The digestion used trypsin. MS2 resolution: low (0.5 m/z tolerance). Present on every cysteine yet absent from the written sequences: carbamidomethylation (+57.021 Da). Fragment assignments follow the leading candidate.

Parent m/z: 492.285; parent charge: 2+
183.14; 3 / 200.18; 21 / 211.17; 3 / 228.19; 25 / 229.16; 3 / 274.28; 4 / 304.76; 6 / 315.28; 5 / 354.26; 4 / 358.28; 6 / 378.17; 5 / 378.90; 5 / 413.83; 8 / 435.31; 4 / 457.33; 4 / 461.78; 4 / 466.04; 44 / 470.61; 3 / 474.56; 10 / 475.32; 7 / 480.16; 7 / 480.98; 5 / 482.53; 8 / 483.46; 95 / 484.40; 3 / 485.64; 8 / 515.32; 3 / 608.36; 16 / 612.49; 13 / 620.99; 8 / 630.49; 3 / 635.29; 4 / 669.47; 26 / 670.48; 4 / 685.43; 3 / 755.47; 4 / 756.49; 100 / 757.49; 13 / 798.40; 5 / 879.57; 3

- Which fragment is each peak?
  m/z 274.28: y2
m/z 515.32: y4
m/z 612.49: y5
m/z 669.47: y6
m/z 756.49: y7
m/z 378.90: y7^2
m/z 435.31: y8^2
m/z 228.19: b2
m/z 315.28: b3
m/z 211.17: b2-NH3
m/z 354.26: b4-H2O
m/z 200.18: a2
m/z 483.46: p-H2O^2
m/z 670.48: y6 isotope
m/z 757.49: y7 isotope

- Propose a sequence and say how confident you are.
  * NLSGPLQVR: 0.99